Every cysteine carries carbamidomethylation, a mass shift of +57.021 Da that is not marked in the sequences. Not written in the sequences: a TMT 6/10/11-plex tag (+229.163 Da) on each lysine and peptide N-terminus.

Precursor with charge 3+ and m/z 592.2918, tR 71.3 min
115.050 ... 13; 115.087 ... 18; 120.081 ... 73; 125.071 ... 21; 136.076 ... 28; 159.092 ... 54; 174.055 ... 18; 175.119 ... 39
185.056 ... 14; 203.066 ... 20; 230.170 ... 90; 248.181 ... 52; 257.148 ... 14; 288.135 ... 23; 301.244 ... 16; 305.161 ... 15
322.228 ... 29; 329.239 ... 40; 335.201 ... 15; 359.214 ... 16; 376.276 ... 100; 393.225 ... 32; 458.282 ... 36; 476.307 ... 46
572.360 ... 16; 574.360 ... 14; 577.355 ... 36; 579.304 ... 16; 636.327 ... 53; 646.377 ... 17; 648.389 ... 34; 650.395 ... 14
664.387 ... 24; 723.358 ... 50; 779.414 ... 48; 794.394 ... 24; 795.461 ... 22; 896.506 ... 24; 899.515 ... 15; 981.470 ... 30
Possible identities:
1. VFTSDSDASGWAFR | confident, 99%
Molecular formula: C77[13C]4H116N19[15N]O25
Calculated monoisotopic mass: 1773.8525 Da
Precursor mass error: +0.6 ppm
Backbone bonds with an ion: 11 of 13
Species: Homo sapiens
Peak labels: imm. F at 120.081, imm. W at 159.092, y1 at 175.119, int(SD-H2O) at 185.056, int(SD) at 203.066, intact tag at 230.170, a1 at 301.244, y2-NH3 at 305.161, b1 at 329.239, y3 at 393.225, b2 at 476.307, b3 at 577.355, y4 at 579.304, y5 at 636.327, b4-H2O at 646.377, b4 at 664.387, y6 at 723.358, b5 at 779.414, y7 at 794.394, b7 at 981.470

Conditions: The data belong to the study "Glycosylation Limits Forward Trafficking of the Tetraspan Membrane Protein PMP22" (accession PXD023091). Sample: Homo sapiens. Recorded for this sample: strain: HEK293; material: cell lysate; treatment: anti-myc co-immunoprecipitation (PMP22 bait); extract: anti-myc immunoprecipitate; method: TMT 6-plex, MudPIT LC-MS/MS. Proteins were subjected to digestion with trypsin. Acquired with HCD fragmentation.